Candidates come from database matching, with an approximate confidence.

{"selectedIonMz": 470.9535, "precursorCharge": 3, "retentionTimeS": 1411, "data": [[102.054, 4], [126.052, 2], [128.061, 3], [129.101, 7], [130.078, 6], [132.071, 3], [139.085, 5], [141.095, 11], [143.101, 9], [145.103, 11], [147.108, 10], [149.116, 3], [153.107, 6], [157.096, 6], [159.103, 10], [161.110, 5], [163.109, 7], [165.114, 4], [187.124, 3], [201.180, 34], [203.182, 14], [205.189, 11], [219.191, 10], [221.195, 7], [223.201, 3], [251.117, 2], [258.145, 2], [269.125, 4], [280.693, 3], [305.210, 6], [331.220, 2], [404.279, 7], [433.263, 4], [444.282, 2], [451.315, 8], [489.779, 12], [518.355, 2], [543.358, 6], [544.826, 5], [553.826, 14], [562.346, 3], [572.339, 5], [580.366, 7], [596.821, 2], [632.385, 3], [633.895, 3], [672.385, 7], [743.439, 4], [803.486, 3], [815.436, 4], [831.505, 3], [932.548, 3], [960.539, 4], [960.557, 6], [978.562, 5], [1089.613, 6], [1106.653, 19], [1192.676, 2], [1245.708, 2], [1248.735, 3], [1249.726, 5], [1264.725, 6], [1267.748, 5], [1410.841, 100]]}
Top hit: (+304.21)-VREAAEK(+304.21) [fairly high, 90%]
Modified residues: an iTRAQ 8-plex tag on the N-terminus and an iTRAQ 8-plex tag on K7 | Intensity explained: 34% | Backbone bonds with an ion: 4 of 6 | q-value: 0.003 | Organism: Homo sapiens | Precursor neutral mass: 1409.839 Da
Annotated peaks:
* 451.315 = y1+
* 580.366 = y2+
* 404.279 = b1+
* 280.693 = b2++
* 831.505 = b5+
* 960.539 = b6+
* 562.346 = y2-H2O+
* 543.358 = b2-NH3+
* 672.385 = b3-NH3+
* 743.439 = b4-NH3+
* 932.548 = a6+
* 1410.841 = precursor+
* 102.054 = immonium E
* 305.210 = whole tag

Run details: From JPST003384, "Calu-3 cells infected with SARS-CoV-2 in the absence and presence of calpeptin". The sample was sourced from Homo sapiens. The sample: strain: Calu-3; material: cells. The protease here was trypsin. Instrument: TripleTOF 5600.